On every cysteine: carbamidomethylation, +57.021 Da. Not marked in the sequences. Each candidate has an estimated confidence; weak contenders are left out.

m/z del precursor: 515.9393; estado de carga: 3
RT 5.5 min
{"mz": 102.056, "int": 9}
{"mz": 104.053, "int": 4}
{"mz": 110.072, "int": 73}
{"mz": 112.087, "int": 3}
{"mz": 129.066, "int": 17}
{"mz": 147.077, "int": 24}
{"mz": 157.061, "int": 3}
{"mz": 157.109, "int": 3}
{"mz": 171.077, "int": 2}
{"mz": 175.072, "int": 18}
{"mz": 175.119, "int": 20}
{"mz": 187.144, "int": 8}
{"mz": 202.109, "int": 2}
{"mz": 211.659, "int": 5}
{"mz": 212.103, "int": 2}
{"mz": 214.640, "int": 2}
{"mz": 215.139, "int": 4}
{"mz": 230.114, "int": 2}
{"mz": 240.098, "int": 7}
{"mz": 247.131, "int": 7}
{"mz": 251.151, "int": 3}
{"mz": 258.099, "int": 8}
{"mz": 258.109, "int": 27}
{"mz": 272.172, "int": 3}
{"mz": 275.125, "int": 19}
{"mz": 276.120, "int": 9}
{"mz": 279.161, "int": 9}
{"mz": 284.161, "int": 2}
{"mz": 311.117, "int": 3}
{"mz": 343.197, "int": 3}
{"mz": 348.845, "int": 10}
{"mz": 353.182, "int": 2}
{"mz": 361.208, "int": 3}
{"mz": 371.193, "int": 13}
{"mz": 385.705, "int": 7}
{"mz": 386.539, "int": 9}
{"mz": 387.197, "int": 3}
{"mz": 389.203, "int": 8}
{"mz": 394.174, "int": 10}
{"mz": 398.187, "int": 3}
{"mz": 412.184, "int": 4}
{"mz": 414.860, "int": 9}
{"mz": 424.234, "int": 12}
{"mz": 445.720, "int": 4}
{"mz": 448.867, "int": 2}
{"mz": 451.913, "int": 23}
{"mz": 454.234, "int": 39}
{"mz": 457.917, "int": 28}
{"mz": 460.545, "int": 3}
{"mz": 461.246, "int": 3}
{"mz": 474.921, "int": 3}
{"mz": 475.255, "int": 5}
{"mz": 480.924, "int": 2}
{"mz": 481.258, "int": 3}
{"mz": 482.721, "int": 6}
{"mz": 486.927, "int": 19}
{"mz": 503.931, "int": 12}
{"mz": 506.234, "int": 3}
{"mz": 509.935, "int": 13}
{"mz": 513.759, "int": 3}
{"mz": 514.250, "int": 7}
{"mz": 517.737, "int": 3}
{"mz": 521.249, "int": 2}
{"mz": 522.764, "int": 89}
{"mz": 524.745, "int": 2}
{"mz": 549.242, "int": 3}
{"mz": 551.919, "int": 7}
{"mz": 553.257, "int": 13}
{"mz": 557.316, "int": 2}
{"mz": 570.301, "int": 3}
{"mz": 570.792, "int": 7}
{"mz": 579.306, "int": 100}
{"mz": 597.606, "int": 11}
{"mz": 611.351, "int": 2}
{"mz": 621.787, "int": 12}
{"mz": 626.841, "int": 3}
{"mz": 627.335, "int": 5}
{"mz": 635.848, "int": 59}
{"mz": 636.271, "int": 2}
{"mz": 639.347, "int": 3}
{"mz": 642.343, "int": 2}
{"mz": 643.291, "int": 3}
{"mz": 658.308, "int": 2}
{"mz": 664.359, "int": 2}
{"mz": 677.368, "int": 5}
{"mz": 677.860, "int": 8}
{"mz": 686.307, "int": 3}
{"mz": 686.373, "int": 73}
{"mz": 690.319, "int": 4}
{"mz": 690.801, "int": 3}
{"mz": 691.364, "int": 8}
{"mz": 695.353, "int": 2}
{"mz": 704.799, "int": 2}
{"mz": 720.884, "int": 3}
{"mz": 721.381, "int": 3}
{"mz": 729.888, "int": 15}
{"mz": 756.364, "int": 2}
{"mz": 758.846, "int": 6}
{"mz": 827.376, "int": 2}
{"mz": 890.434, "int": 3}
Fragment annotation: 175.119 [y1 +R]; 642.343 [y5]; 385.705 [y6++ +Q]; 454.234 [y7++ +H]; 522.764 [y8++ +H]; 579.306 [y9++ +L]; 635.848 [y10++ +L]; 424.234 [y10+++]; 686.373 [y11++ +T]; 457.917 [y11+++]; 729.888 [y12++ +S]; 486.927 [y12+++]; 175.072 [b2 +SS]; 276.120 [b3 +T]; 389.203 [b4 +L]; 639.347 [b6 +LH]; 157.109 [y1-H2O]; 890.434 [y7-NH3]; 445.720 [y7-NH3++]; 513.759 [y8-H2O++]; 514.250 [y8-NH3++]; 570.301 [y9-H2O++]; 570.792 [y9-NH3++]; 626.841 [y10-H2O++]; 627.335 [y10-NH3++]; 677.368 [y11-H2O++]; 677.860 [y11-NH3++]; 720.884 [y12-H2O++]; 721.381 [y12-NH3++]; 157.061 [b2-H2O]; 258.109 [b3-H2O]; 371.193 [b4-H2O]; 147.077 [a2]; 361.208 [a4]; 611.351 [a6]; 509.935 [precursor-H2O+++]; 187.144 [internal-TL-CO]; 215.139 [internal-TL]; 247.131 [internal-HH-CO]; 251.151 [internal-LH]; 275.125 [internal-HH]; 110.072 [H immonium]; 112.087 [R-NH3 immonium]
Matches:
#1 SSTLLHHQSSHRR [0.99]
Matched intensity: 72%
Residues whose order the peaks leave open: S9-R12

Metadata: Sample species: Homo sapiens. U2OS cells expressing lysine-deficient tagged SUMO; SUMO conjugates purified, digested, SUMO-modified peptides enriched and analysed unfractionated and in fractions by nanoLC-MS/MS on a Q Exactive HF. Experimental condition: strain: U2OS; material: cells; method: Q Exactive HF; fraction: F6. Peptides were produced with trypsin as the protease. Fragmentation type: HCD.